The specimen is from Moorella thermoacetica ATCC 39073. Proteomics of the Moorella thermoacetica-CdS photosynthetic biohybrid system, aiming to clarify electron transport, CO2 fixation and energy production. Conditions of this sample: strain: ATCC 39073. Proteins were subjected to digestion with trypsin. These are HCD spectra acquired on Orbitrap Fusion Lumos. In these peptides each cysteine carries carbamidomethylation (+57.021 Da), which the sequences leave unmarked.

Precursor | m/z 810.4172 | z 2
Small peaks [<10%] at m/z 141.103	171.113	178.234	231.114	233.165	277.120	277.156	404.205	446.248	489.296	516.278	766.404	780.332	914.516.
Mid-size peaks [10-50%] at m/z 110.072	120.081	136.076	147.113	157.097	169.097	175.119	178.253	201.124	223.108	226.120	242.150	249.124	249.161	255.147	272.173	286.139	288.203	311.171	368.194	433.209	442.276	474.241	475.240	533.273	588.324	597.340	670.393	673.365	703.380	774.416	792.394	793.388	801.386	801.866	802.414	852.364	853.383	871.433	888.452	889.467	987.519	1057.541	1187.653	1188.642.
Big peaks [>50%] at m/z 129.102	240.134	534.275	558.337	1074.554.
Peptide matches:
#1 GVEFISVNTDAQALR - 0.90
Modified residues: none; Error: -7.2 ppm; Share of listed intensity explained: 39%; Cleavages seen: 11 of 14; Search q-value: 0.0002; Measured neutral mass: 1618.820 Da
Peak identities:
1074.554 y10
129.102 a2
558.337 y5
888.452 y8
286.139 b3
175.119 y1
157.097 b2
987.519 y9
1187.653 y11
288.203 y2
120.081 imm F
433.209 b4
673.365 y6
774.416 y7
871.433 y8-NH3
1057.541 y10-NH3